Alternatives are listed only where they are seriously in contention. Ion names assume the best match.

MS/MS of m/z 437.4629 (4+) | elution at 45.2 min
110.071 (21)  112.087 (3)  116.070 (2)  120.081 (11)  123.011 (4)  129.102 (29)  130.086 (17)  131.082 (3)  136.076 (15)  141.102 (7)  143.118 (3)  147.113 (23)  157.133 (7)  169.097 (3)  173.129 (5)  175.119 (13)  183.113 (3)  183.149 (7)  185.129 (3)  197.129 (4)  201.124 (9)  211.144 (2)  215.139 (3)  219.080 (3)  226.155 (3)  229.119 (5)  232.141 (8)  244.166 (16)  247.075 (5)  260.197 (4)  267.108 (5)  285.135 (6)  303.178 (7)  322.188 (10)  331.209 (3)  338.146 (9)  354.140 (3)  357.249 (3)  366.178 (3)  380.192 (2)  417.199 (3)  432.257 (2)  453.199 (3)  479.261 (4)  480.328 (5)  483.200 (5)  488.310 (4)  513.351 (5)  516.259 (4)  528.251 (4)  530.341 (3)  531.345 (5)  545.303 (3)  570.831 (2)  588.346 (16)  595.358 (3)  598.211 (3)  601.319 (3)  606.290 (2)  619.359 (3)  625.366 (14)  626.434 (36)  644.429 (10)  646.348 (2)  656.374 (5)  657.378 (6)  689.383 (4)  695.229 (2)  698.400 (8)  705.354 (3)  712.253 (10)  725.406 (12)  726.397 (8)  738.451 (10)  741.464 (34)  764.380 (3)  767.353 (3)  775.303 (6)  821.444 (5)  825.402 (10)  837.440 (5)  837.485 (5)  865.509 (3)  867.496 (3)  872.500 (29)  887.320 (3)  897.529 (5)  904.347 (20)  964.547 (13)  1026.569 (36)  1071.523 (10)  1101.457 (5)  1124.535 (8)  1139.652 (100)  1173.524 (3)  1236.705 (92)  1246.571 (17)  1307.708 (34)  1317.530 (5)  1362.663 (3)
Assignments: 147.11 = y1, 260.20 = y2, 488.31 = y4, 625.37 = y5, 738.45 = y6, 867.50 = y7, 964.55 = y8, 322.19 = y8+++, 129.10 = y1-H2O, 130.09 = y1-NH3, 131.08 = a2, 110.07 = imm. H
Candidate peptides:
#1 ASEHEDNPELHEVLK (0.90)
Modifications: none; Calculated mass: 1745.8220 Da; Error: +0.3 ppm; Explained intensity: 16%; Bonds covered: 7 of 14; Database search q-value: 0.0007; Specificity: one end was not made by the enzyme; Stretches of unproven order: A1-N7, E12-V13

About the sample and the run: Proteolysis: trypsin. Tandem mass spectra were obtained on Orbitrap Exploris 480.